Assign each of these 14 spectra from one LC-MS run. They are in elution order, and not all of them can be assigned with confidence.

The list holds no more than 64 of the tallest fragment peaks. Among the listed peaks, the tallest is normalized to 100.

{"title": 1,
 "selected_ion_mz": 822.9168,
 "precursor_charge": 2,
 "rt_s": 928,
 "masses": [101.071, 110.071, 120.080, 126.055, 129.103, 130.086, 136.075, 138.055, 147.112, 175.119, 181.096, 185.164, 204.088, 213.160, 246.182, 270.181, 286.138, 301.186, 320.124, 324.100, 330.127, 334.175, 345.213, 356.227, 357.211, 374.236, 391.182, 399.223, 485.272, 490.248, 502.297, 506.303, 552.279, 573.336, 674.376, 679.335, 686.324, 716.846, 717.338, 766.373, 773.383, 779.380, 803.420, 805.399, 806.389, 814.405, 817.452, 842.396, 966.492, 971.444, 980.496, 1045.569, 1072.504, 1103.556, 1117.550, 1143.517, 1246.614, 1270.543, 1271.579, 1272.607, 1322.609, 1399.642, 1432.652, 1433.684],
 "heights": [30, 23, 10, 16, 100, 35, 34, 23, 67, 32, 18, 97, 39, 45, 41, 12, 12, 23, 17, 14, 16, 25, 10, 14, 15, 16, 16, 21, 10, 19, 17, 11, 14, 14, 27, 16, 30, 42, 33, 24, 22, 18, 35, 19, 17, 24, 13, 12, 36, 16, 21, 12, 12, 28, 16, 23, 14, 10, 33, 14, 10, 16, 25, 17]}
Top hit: IVGEE(me)HYETAQQVK (confidence 0.90)
Intensity explained: 66%
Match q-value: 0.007
Order taken from the database: none
What each peak is:
101.071,imm(Q)
110.071,imm(H)
129.103,y1-H2O
130.086,y1-NH3
136.075,imm(Y)
147.112,y1
185.164,a2
213.160,b2
246.182,y2
270.181,b3
286.138,internal VGE
330.127,internal GEE(me)
356.227,y3-H2O
357.211,y3-NH3
374.236,y3
399.223,b4
485.272,y4-NH3
502.297,y4
552.279,y9^2
573.336,y5
674.376,y6
679.335,b6
716.846,y12^2
766.373,y13^2
803.420,y7
814.405,parent-NH3^2
842.396,b7
966.492,y8
971.444,b8
1072.504,b9
1103.556,y9
1143.517,b10
1246.614,y10
1271.579,b11
1399.642,b12
1432.652,y12

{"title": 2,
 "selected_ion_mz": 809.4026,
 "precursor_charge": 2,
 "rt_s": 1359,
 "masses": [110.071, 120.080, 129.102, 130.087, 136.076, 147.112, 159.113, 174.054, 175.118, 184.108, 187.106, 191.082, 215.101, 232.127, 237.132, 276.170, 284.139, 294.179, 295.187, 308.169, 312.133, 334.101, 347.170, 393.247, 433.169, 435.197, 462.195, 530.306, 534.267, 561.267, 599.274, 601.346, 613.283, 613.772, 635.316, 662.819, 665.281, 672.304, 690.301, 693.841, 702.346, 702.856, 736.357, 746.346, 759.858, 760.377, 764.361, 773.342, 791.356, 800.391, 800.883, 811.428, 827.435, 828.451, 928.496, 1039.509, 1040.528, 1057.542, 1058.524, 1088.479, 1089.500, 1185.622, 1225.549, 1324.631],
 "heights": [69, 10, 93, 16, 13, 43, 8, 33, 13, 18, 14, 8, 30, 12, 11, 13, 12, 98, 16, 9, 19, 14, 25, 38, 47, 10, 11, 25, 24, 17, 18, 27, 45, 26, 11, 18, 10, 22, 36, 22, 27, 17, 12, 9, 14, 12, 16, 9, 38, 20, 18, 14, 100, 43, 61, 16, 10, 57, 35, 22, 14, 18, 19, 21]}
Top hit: VDW(diox)KETPEAHVFK (confidence 0.90)
Intensity explained: 76%
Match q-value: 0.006
Order taken from the database: P7-E8
What each peak is:
110.071,imm(H)
120.080,imm(F)
129.102,y1-H2O
130.087,y1-NH3
147.112,y1
187.106,a2
215.101,b2
237.132,internal HV
276.170,y2-H2O
294.179,y2
308.169,internal AHV
334.101,internal DW(diox)
347.170,internal W(diox)K
393.247,y3
433.169,b3
435.197,internal PEAH
462.195,internal DW(diox)K
530.306,y4
534.267,internal PEAHV
561.267,b4
601.346,y5
613.283,b10^2
662.819,b11^2
672.304,b5-H2O
690.301,b5
693.841,y11-NH3^2
702.346,y11^2
736.357,b12^2
759.858,y12^2
773.342,b6-H2O
791.356,b6
800.391,parent-H2O^2
800.883,parent-NH3^2
827.435,y7
928.496,y8
1039.509,y9-H2O
1057.542,y9
1088.479,b9
1185.622,y10
1225.549,b10
1324.631,b11

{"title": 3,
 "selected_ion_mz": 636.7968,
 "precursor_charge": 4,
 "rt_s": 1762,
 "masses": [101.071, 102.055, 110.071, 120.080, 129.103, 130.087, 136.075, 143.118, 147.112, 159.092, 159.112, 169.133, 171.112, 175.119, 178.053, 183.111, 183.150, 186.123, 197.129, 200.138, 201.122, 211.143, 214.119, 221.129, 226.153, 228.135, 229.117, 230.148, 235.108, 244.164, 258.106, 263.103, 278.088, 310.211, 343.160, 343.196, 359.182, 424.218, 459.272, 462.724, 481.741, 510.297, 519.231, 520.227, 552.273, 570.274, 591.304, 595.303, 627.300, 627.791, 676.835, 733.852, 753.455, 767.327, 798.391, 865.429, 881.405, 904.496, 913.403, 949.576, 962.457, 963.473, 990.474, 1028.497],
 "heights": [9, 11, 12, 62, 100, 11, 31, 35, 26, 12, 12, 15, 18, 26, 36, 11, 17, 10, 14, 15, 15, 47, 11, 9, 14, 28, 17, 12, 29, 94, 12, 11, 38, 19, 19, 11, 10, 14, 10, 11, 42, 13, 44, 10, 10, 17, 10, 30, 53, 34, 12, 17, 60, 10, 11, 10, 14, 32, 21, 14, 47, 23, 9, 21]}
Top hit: GGLDFTKDDENVNSQPFM(ox)RW(ox)R (confidence 0.35); else something else (confidence 0.65)
What each peak is:
101.071,imm(Q)
102.055,imm(E)
120.080,imm(F)
159.092,imm(W)
175.119,y1
200.138,a3
228.135,b3
343.160,b4
359.182,y2-H2O
462.724,y6^2
570.274,y8^2
627.300,y9^2
676.835,y10^2
733.852,y11^2
881.405,y14-CH4SO^2
913.403,y14^2

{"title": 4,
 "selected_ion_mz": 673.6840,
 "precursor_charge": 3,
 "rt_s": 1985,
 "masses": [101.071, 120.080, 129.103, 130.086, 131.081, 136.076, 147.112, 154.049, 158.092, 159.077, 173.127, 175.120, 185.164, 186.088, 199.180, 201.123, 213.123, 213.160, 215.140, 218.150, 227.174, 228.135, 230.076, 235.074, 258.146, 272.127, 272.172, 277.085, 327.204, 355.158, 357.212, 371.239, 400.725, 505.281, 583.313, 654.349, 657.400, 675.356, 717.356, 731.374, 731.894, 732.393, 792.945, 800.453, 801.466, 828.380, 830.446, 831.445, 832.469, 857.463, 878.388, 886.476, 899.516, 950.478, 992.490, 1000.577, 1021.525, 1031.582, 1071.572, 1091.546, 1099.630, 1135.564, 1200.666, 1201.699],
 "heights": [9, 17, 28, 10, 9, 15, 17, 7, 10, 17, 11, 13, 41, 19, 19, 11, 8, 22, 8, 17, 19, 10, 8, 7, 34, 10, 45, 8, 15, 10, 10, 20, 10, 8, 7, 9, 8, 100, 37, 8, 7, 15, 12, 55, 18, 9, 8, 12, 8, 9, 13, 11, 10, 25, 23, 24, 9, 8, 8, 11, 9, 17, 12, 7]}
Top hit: ASM(ox)EN(deam)GVLTVTVPKVEEAK (confidence 0.90)
Intensity explained: 26%
Order taken from the database: A1-S2, N5-V7, P13-E17
What each peak is:
129.103,y1-H2O
130.086,y1-NH3
131.081,a2
147.112,y1
159.077,b2
201.123,y2-NH3
218.150,y2
357.212,internal KVE
400.725,y7^2
657.400,y12^2
792.945,y15^2
800.453,y7
857.463,y16^2
899.516,y8
1000.577,y9
1099.630,y10
1200.666,y11

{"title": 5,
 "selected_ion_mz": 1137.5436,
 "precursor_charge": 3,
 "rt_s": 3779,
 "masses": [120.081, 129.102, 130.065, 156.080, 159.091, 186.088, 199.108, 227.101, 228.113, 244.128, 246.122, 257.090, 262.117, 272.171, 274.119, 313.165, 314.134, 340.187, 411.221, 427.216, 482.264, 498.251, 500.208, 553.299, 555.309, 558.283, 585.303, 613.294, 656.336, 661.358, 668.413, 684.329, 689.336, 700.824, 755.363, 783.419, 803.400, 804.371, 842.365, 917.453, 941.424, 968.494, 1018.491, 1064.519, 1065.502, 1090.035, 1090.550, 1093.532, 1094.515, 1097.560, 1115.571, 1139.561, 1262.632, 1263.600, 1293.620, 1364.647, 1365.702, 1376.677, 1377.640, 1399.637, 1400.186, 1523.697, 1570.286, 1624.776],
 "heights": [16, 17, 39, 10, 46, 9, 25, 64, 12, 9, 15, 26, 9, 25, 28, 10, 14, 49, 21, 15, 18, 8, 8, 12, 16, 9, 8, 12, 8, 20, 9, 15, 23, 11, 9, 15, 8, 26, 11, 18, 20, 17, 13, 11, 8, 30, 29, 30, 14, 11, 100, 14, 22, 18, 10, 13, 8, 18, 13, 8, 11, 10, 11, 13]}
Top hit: WSPELAAAC(cam)EVW(ox)KEITFNFPTIDKLDGQE (confidence 0.35); else something else (confidence 0.65)
What each peak is:
120.081,imm(F)
159.091,imm(W)
186.088,internal GQ
199.108,internal PT
227.101,internal PE
244.128,internal DK
246.122,a2
262.117,internal FN
274.119,b2
314.134,internal SPE
340.187,internal PEL
411.221,internal PELA
427.216,internal SPEL
500.208,b4
553.299,internal PELAAA
555.309,internal PTIDK
558.283,y10^2
585.303,a5
613.294,b5
656.336,a6
684.329,b6
689.336,y6
755.363,b7
804.371,y7
917.453,y8
1018.491,y9
1090.035,y18-H2O^2
1090.550,y18-NH3^2
1097.560,y10-H2O
1115.571,y10
1139.561,y19-H2O^2
1262.632,y11
1376.677,y12
1399.637,y24^2
1624.776,y14

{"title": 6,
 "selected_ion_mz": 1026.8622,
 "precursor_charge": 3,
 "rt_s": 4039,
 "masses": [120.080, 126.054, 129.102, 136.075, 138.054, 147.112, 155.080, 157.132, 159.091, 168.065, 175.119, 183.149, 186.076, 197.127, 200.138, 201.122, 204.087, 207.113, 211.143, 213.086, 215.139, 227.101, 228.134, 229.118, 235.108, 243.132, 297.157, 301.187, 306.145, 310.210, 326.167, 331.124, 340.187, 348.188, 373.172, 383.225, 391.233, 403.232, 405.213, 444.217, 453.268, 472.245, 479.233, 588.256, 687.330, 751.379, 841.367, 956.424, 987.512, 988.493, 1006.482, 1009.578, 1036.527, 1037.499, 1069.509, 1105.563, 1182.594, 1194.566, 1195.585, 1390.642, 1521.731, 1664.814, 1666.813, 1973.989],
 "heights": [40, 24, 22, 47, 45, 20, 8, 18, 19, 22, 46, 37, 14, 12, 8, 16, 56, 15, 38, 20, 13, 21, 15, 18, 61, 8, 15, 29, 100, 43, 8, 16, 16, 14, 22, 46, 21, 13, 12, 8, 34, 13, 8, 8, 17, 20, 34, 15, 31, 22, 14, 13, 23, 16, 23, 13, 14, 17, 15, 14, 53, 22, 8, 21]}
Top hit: YAAISQDSGLVPIVE(me)PEILLDGEHDIDR (confidence 0.40); else something else (confidence 0.60)
What each peak is:
136.075,imm(Y)
175.119,y1
207.113,a2
235.108,b2
306.145,b3
310.210,internal LVP
331.124,internal SQD
340.187,internal VE(me)P
373.172,internal DSGL
403.232,y3
453.268,internal PIVE(me)
841.367,y7
956.424,y8
987.512,y17^2
988.493,b10-H2O
1006.482,b10
1069.509,y9
1105.563,b11
1182.594,y10
1521.731,y13
1664.814,y14
1973.989,y17

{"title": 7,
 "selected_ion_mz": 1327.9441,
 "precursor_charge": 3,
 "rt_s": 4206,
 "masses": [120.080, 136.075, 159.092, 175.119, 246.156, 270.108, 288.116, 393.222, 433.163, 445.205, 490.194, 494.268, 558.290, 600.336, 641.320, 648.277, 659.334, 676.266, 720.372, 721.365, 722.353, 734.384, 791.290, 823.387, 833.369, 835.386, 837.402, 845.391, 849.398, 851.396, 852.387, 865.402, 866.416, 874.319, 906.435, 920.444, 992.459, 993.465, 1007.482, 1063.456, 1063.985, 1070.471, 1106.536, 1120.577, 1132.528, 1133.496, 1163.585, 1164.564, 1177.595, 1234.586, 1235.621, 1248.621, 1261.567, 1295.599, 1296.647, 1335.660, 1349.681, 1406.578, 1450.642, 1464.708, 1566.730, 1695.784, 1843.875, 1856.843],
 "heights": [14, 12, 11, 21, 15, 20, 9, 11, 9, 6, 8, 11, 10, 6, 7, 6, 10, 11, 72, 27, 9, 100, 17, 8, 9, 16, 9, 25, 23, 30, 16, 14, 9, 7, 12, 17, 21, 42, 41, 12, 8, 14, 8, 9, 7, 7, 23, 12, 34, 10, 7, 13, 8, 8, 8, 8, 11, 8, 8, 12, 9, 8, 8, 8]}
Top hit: YLGPFSGEPPSYLTGEFPGDYGWDTAGLSADPE(me)TFAR (confidence 0.75); else YLGPFSGEPPSYLTGEFPGDYGWDTAGLSAD(me)PETFAR (confidence 0.05); else something else (confidence 0.20)
What each peak is for the leading candidate:
120.080,imm(F)
136.075,imm(Y)
159.092,imm(W)
175.119,y1
246.156,y2
270.108,internal PGD
393.222,y3
445.205,internal PPSY
490.194,internal PGDYG
494.268,y4
558.290,internal PPSYL
722.353,b7
734.384,y6
833.369,b8-H2O
845.391,y16-H2O^2
849.398,y7
851.396,b8
920.444,y8
993.465,y18^2
1007.482,y9
1070.471,y20^2
1120.577,y10
1132.528,b11
1177.595,y11
1248.621,y12
1295.599,b12
1349.681,y13
1464.708,y14
1566.730,b15
1695.784,b16

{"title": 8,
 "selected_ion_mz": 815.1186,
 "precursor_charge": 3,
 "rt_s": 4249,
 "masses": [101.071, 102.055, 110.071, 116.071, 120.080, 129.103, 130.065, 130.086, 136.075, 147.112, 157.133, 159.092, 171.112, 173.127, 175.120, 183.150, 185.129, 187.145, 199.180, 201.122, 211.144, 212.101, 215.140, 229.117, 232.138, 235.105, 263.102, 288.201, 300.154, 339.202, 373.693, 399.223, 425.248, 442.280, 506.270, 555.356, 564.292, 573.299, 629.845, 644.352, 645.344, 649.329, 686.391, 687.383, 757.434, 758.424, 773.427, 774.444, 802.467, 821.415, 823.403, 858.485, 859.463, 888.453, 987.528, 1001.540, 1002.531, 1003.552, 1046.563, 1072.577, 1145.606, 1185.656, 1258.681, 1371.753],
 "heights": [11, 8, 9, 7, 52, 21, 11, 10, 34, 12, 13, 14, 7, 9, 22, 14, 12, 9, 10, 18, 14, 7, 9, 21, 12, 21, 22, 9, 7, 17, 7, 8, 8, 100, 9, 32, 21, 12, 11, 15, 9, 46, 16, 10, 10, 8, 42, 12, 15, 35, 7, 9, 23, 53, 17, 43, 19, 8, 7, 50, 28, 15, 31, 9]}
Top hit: RSVYE(me)PLQTGLIAIDSMIPIGR (confidence 0.90)
Intensity explained: 65%
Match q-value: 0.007
Order taken from the database: R1-Y4, T9-G10, P19-I20
What each peak is:
101.071,imm(Q)
136.075,imm(Y)
157.133,internal IA-CO
171.112,internal GL
175.120,y1
183.150,internal PL-CO
185.129,internal IA
201.122,internal ID-CO
211.144,internal PL
229.117,internal ID
232.138,y2
300.154,internal AID
339.202,internal PLQ
373.693,b6^2
425.248,y4-NH3
442.280,y4
506.270,b4
555.356,y5
564.292,b10-H2O^2
573.299,b10^2
629.845,b11^2
649.329,b5
686.391,y6
773.427,y7
859.463,b7
888.453,y8
987.528,b8
1001.540,y9
1072.577,y10
1145.606,b10
1185.656,y11
1258.681,b11
1371.753,b12

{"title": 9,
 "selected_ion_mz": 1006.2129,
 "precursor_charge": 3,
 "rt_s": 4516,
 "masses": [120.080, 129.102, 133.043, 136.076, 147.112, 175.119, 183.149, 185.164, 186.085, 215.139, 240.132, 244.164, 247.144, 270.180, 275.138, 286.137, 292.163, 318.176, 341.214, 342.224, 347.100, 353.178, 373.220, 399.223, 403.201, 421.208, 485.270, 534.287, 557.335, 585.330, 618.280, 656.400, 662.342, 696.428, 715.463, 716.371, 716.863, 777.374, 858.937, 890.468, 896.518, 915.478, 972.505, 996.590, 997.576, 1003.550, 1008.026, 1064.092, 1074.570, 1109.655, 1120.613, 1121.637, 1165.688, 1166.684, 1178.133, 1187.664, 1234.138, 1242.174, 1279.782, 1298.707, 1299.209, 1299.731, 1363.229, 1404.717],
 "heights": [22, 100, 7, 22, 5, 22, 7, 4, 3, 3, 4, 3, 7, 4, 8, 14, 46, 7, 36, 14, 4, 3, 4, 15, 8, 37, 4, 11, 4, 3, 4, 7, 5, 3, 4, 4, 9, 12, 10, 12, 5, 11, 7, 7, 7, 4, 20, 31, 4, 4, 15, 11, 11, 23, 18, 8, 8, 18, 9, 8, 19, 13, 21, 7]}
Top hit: YKELQDIIAILGLDE(me)LSEEDRLTVAR (confidence 0.25); else YKELQDIIAILGLDELSE(me)EDRLTVAR (confidence 0.25); else YKELQDIIAILGLDELSEE(me)DRLTVAR (confidence 0.25); else something else (confidence 0.25)
What each peak is for the leading candidate:
136.076,imm(Y)
175.119,y1
215.139,internal LT
275.138,b2-NH3
286.137,internal GLD
292.163,b2
399.223,internal LGLD
403.201,b3-H2O
421.208,b3
534.287,b4
585.330,b10-H2O^2
662.342,b5
715.463,y6
716.371,y12^2
777.374,b6
858.937,y15^2
890.468,b7
915.478,y16^2
1003.550,b8
1064.092,y19^2
1074.570,b9
1120.613,y20^2
1178.133,y21^2
1187.664,b10
1242.174,y22^2
1298.707,y23^2
1299.209,y23^2 iso1
1363.229,y24^2

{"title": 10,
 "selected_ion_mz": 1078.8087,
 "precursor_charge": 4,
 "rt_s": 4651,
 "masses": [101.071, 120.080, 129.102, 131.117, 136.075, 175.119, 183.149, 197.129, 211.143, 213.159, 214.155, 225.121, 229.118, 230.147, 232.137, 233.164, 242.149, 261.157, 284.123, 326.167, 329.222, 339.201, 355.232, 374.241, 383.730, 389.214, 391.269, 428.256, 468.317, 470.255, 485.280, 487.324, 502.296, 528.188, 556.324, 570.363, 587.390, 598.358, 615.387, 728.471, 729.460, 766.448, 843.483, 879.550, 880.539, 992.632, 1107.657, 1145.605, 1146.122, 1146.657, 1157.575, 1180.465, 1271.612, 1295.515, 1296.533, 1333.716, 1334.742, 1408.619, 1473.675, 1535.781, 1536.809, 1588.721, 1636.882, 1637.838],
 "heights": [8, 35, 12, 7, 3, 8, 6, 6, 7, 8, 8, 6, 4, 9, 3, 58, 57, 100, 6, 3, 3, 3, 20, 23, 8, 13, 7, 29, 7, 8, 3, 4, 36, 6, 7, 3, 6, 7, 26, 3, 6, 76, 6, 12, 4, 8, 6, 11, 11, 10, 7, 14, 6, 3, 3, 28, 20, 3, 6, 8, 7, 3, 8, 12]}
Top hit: LFIQIIDPADEDKFDFDPLDVTKTW(ox)PEDILPLQPVGR (confidence 0.30); else something else (confidence 0.70)
What each peak is:
101.071,imm(Q)
120.080,imm(F)
175.119,y1
183.149,internal PL-CO
197.129,internal PV
211.143,internal PL
214.155,internal IQ-CO
229.118,internal ID
230.147,internal TK
232.137,y2
233.164,a2
242.149,internal IQ
261.157,b2
284.123,internal DPA
326.167,internal IDP
339.201,internal PLQ
355.232,internal IQI
374.241,b3
383.730,y7^2
389.214,internal FIQ
428.256,y4
468.317,internal IQII
470.255,internal QIID
485.280,b4-NH3
502.296,b4
528.188,internal PADED
556.324,y5
587.390,a5
598.358,b5-NH3
615.387,b5
728.471,b6
766.448,y7
843.483,b7
879.550,y8
992.632,y9
1107.657,y10
1145.605,y20^2
1333.716,y12
1636.882,y14

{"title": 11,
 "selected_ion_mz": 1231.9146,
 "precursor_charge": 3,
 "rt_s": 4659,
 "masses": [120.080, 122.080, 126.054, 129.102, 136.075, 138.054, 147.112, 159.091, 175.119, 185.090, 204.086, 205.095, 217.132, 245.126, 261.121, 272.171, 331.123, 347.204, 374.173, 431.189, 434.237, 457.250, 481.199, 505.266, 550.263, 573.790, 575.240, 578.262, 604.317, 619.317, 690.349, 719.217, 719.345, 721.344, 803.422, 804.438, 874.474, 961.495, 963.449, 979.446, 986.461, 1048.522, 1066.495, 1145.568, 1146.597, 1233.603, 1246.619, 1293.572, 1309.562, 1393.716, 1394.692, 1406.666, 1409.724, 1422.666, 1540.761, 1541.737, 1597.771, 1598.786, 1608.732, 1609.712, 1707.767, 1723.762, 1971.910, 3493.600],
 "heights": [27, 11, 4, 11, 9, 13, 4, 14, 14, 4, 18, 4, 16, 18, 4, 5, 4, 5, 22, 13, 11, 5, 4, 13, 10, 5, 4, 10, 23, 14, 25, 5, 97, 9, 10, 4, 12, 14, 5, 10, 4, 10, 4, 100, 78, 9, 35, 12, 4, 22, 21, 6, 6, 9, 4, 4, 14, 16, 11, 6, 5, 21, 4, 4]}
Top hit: RSNVFDPFSQDLW(ox)DPFEGFFTPSSALANASTAR (confidence 0.60); else RSNVFDP(ox)FSQDLWDPFEGFFTPSSALANASTAR (confidence 0.10); else something else (confidence 0.30)
What each peak is for the leading candidate:
120.080,imm(F)
159.091,imm(W)
175.119,y1
185.090,internal PS
205.095,internal GF
217.132,internal PF-CO
245.126,internal PF
331.123,internal SQD
347.204,y3
431.189,internal DLW(ox)
434.237,y4
457.250,b4
505.266,y5
575.240,internal PFSQD
578.262,internal PFEGF
604.317,b5
619.317,y6
690.349,y7
719.345,b6
803.422,y8
874.474,y9
961.495,y10
1048.522,y11
1246.619,y13
1293.572,b11
1393.716,y14
1406.666,b12
1540.761,y15
1597.771,y16
1598.786,y16 iso1
1608.732,b13
1723.762,b14

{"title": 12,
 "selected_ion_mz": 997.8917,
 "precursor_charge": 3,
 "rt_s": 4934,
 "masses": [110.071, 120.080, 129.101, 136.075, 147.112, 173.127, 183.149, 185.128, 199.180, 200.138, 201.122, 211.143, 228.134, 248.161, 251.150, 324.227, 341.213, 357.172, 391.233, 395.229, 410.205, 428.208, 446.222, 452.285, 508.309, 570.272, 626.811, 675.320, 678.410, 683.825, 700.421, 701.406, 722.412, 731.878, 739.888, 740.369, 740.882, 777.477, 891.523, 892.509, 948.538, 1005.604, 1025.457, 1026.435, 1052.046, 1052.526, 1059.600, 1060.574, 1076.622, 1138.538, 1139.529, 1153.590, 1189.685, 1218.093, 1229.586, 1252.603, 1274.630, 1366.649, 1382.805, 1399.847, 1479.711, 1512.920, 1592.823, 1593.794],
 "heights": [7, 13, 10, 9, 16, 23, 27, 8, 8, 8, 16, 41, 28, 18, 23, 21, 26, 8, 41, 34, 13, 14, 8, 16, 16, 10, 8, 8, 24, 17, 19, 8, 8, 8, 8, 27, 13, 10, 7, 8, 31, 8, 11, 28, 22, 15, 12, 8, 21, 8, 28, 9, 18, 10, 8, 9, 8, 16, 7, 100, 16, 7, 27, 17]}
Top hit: IHSENTGN(deam)TAILNLLPLLQGNVGLIFTK (confidence 0.50); else IHSEN(deam)TGNTAILNLLPLLQGNVGLIFTK (confidence 0.45)
What each peak is for the leading candidate:
110.071,imm(H)
120.080,imm(F)
129.101,y1-H2O
147.112,y1
183.149,internal LP-CO
185.128,internal AI
200.138,internal LN-CO
211.143,internal LP
228.134,internal LN
248.161,y2
251.150,b2
324.227,internal LLP
395.229,y3
452.285,internal PLLQ
508.309,y4
570.272,b11^2
626.811,b12^2
675.320,b13-NH3^2
678.410,y6
683.825,b13^2
700.421,y13^2
740.369,b14^2
777.477,y7
891.523,y8
948.538,y9
1026.435,b10
1059.600,y10-NH3
1076.622,y10
1139.529,b11
1189.685,y11
1252.603,b12
1366.649,b13
1382.805,y13-NH3
1399.847,y13
1479.711,b14
1512.920,y14
1592.823,b15

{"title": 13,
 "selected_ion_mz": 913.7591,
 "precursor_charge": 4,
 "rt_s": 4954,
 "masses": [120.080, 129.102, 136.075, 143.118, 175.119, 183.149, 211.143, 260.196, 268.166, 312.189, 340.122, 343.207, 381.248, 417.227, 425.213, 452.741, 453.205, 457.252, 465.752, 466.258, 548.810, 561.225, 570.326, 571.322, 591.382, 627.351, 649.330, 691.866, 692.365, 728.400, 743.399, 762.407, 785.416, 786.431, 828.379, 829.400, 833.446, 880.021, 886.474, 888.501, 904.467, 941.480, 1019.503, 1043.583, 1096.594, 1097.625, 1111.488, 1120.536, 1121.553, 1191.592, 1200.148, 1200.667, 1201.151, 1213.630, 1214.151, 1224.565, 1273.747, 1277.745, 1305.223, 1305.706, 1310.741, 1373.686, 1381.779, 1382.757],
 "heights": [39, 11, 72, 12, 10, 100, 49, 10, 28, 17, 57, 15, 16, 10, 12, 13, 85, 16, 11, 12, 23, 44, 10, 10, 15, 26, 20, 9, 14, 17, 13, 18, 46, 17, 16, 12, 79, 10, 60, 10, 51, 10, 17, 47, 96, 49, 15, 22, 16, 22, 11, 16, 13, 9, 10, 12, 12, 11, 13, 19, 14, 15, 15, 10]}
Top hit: DSHIPVLAPLPIGFSVFMVHLATIPITGTGINPAR (confidence 0.80); else DSHIPVLAPLPIGFAVFM(ox)VHLATIPITGTGINPAR (confidence 0.05); else something else (confidence 0.15)
What each peak is for the leading candidate:
120.080,imm(F)
175.119,y1
183.149,internal IP-CO
211.143,internal IP
268.166,internal PIG
312.189,internal TIP
340.122,b3
343.207,y3
381.248,internal PVLA
417.227,b8^2
425.213,a4
453.205,b4
457.252,y4
465.752,b9^2
548.810,y11^2
570.326,y5
591.382,internal PVLAPL
627.351,y6
649.330,b6
728.400,y7
762.407,b7
785.416,y8
833.446,b8
886.474,y9
1043.583,b10
1096.594,y11
1200.148,y23^2
1305.223,y25^2
1310.741,b13
1381.779,y14

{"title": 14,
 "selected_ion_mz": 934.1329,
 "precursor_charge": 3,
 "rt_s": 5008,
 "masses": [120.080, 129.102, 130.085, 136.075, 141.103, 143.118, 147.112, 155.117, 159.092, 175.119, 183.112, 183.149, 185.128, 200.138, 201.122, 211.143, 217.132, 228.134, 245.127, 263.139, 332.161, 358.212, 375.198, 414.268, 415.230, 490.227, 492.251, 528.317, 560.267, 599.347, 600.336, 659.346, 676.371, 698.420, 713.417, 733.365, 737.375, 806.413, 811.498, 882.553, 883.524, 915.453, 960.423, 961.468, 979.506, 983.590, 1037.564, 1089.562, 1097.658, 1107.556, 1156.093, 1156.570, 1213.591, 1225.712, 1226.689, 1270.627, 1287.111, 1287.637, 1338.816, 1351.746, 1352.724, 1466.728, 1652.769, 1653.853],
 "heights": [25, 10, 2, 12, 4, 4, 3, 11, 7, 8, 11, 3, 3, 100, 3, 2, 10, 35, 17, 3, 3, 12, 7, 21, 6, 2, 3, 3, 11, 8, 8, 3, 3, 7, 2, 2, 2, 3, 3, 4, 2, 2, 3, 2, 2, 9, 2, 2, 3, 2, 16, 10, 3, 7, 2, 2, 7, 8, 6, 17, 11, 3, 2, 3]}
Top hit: NIFDPFSLDVWDPFKELTSSSLSR (confidence 0.90)
Intensity explained: 58%
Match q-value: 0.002
Order taken from the database: N1-I2, F6-W11, P13-K15, E16-L17, T18-S21, L22-S23
What each peak is:
120.080,imm(F)
159.092,imm(W)
175.119,y1
183.112,internal SL-H2O
200.138,a2
201.122,internal SL
228.134,b2
245.127,y2-NH3
332.161,internal PFS
358.212,y3-NH3
375.198,b3
490.227,b4
560.267,internal PFSLD
676.371,y12^2
737.375,y7
979.506,y9
1107.556,y19^2
1156.093,y20^2
1213.591,b21^2
1287.111,y22^2
1351.746,y12
1466.728,y13

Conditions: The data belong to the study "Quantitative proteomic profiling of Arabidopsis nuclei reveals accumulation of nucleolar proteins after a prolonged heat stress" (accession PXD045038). The sample derives from Arabidopsis thaliana. Percoll-gradient nuclei isolation from seedlings; nuclear proteins stacked in SDS-PAGE gel, in-gel trypsin digestion; nanoAcquity nanoLC coupled to Q Exactive Plus, data-dependent acquisition, label-free XIC quantification (Proline). The sample: strain: Col-0; material: seedling nuclei; time: 15-day-old seedlings; medium: MS medium with 1% sucrose; extract: nuclear protein extract. Proteins were cut into peptides with trypsin. Acquisition was done on Q Exactive Plus.